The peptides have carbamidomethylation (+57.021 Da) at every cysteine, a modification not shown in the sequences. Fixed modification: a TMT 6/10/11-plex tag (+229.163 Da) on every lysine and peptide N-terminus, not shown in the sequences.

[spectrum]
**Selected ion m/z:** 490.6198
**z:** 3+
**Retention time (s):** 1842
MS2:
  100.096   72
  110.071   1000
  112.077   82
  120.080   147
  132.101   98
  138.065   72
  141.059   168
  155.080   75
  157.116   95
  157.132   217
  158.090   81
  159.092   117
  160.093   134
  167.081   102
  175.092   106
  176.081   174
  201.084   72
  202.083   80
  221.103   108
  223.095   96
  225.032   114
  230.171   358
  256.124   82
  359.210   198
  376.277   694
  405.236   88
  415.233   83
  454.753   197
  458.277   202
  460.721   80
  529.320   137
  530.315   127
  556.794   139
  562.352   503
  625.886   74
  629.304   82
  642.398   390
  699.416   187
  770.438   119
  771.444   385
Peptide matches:
1. EVALEHWK: 99%
Modifications: only the fixed ones; Formula: C63[13C]8H110N14[15N]2O17; Calculated monoisotopic mass: 1468.8444 Da; Precursor mass error: -4.6 ppm; Matched intensity: 60%; Bonds covered: 7 of 7; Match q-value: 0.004; Source protein: phosphoglucomutase (alpha-D-glucose-1,6-bisphosphate-dependent) (HaLaN_08667, A0A699ZBQ4); Observed mass: 1468.838 Da; Residues whose order the peaks leave open: none
Fragment ions:
m/z 110.07: Imm-H
m/z 376.28: y1+
m/z 562.35: y2+
m/z 642.40: b4+
m/z 771.44: b5+
m/z 230.17: cleaved tag
m/z 458.28: b2+
m/z 359.21: b1+
m/z 454.75: b6++
m/z 699.42: y3+
m/z 529.32: b3+
m/z 159.09: Imm-W

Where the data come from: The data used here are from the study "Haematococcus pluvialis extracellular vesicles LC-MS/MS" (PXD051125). Recorded for this sample: organism: Haematococcus pluvialis; material: extracellular vesicles from culture medium; treatment: high light (350 µmol/m2/s) and sodium acetate (45 mM) stress; extract: exosome protein extraction kit, tryptic peptides; method: TMT labelling, HPLC fractionation, LC-MS/MS. The sample was digested using trypsin.